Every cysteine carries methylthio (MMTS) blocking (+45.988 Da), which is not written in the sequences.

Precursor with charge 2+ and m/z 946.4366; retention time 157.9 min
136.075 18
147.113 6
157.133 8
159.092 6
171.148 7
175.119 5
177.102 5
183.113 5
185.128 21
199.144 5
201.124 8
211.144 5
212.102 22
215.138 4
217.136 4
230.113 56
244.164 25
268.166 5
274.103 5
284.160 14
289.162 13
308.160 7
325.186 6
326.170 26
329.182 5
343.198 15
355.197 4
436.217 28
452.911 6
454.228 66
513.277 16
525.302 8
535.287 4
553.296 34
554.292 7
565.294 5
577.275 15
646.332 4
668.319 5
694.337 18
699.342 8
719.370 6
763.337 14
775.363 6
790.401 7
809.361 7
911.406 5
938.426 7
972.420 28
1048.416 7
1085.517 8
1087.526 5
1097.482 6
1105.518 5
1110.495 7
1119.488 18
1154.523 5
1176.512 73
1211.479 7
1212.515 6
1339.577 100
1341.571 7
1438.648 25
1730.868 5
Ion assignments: 147.113 [y1 +K] | 565.294 [y4 +CLR] | 694.337 [y5 +E] | 809.361 [y6 +D] | 972.420 [y7 +Y] | 1119.488 [y8 +F] | 1176.512 [y9 +G] | 1339.577 [y10 +Y] | 1438.648 [y11 +V] | 326.170 [b3 +[-17.0265]-QIT] | 454.228 [b4 +Q] | 553.296 [b5 +V] | 308.160 [b3-18] | 436.217 [b4-18] | 535.287 [b5-18] | 525.302 [a5] | 212.102 [int(TQ-18)] | 215.138 [int(IT)] | 230.113 [int(TQ)] | 325.186 [int(ITQ-18)] | 329.182 [int(TQV)] | 343.198 [int(ITQ)] | 136.075 [immonium Y]
Top candidate: [-17.0265]-QITQVYGFYDECLRK
Probability correct: 0.99
Molecular formula: C85H126N20O25S2; Monoisotopic mass: 1890.8644 Da; Cleavages seen: 10 of 14; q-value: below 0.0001; Measured neutral mass: 1890.859 Da; Order taken from the database: Q1-T3, C12-R14

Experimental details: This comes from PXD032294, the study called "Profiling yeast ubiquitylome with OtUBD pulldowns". This sample is of Saccharomyces cerevisiae origin. Recorded for this sample: material: whole cell lysate, affinity pulldown eluate; medium: YPD; time: mid-exponential phase. The proteins were cleaved with trypsin. Measured on Q Exactive.